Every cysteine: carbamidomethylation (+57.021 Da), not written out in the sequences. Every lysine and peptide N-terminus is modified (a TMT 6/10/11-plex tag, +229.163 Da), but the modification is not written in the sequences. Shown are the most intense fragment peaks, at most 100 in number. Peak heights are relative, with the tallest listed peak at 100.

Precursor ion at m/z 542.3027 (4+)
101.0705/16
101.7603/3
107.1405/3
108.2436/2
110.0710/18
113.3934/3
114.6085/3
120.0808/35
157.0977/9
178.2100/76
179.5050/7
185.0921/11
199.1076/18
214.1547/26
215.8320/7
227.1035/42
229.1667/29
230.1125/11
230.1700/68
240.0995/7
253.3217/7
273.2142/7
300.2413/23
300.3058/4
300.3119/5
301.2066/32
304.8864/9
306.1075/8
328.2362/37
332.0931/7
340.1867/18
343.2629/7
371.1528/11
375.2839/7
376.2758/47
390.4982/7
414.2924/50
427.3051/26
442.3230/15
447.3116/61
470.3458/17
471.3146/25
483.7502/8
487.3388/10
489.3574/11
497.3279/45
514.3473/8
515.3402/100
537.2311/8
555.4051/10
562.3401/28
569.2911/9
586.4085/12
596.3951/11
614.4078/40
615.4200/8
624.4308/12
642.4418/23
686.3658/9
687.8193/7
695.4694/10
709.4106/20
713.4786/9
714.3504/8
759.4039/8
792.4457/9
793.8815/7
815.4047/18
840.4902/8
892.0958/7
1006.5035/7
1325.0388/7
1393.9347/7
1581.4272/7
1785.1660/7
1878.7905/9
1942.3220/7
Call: ALTVPELTQQM[Oxidation]FDAK [0.99]
Mods: oxidation on M11
Elemental formula: C91[13C]8H162N20[15N]2O29S
Calculated monoisotopic mass: 2165.1808 Da
Intensity explained: 47%
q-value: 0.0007
Observed mass: 2165.182 Da
Annotation: immonium Q (101.0705), immonium F (120.0808), tag ion (230.1700), a(1) (273.2142), b(1) (301.2066), PEL internal (340.1867), y(1) (376.2758), b(2) (414.2924), y(2) (447.3116), y(6)-18^2+ (483.7502), a(3) (487.3388), b(3)-18 (497.3279), b(3) (515.3402), y(3) (562.3401), PELTQ internal (569.2911), a(4) (586.4085), b(4)-18 (596.3951), b(4) (614.4078), y(4) (709.4106), y(5)-64 (792.4457)

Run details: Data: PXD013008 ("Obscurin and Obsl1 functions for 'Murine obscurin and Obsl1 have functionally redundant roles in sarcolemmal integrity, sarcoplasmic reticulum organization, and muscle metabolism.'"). The sample originates from Mus musculus. Sample details: run type: fraction series; material: tibialis anterior muscle. Proteolysis was carried out with trypsin. Instrument: LTQ Orbitrap Elite (fragmentation by HCD).